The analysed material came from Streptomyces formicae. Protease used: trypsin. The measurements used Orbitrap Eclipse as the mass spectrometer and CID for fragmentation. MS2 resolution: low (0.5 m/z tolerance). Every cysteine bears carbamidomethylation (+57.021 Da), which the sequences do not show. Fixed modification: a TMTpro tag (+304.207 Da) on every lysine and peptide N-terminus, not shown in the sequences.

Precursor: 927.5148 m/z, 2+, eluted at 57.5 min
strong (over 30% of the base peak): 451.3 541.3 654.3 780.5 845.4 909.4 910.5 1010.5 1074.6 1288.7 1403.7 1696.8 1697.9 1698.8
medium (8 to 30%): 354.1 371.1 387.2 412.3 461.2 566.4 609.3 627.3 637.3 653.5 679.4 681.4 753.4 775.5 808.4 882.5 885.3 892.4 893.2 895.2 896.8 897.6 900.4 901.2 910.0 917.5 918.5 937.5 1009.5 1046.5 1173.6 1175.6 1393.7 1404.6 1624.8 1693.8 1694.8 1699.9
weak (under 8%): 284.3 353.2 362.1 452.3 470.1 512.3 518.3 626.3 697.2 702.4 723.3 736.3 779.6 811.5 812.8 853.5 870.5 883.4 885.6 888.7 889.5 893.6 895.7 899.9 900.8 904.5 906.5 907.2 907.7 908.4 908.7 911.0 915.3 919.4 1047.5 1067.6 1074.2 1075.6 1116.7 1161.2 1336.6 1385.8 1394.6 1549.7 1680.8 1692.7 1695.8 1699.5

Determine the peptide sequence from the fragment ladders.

A precursor at m/z 927.5148 with charge 2+ means a neutral mass of 1853.015 Da.

y series, reading in from the C-terminus, initial value water plus a proton (19.018):
y1 451.3: +432.3 = K(+304.21)
y2 566.4: +115.1 = D
y3 679.4: +113.0 = L/I
y4 808.4: +129.0 = E
y5 937.5: +129.1 = E
y6 1074.6: +137.1 = H
y7 1173.6: +99.0 = V
y8 1336.6: +163.0 = Y
y9 1393.7: +57.1 = G
Last y ion to MH+: 460.3 = a gap that could be R, or G + V, after taking off the terminal +304.21

b ions: N-terminus first, starting mass one proton (1.007):
b1 362.1: +361.1 = G with the terminal +304.21
b2 461.2: +99.1 = V
b3 518.3: +57.1 = G
b4 681.4: +163.1 = Y
b5 780.5: +99.1 = V
b6 917.5: +137.0 = H
b7 1046.5: +129.0 = E
b8 1175.6: +129.1 = E
b9 1288.7: +113.1 = L/I
b10 1403.7: +115.0 = D
(MH+ - H2O) less the final b ion: 432.3 = K(+304.21)

So the match is GVGYVHEEIDK, and its mass works out to 1853.018 Da. The ladders do not distinguish L from I.

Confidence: confident, 99%
Fragment ions: b1 at 362.1, y1 at 451.3, y1 M+1 at 452.3, b2 at 461.2, b3 at 518.3, y2 at 566.4, a4 at 653.5, y3 at 679.4, b4 at 681.4, b5 at 780.5, y4 at 808.4, a6 at 889.5, b6 at 917.5, precursor-H2O^2 at 918.5, y5 at 937.5, b7 at 1046.5, b7 M+1 at 1047.5, y6 at 1074.6, y6 M+1 at 1075.6, y7 at 1173.6, b8 at 1175.6, b9 at 1288.7, y8 at 1336.6, b10-H2O at 1385.8, y9 at 1393.7, y9 M+1 at 1394.6, b10 at 1403.7, b10 M+1 at 1404.6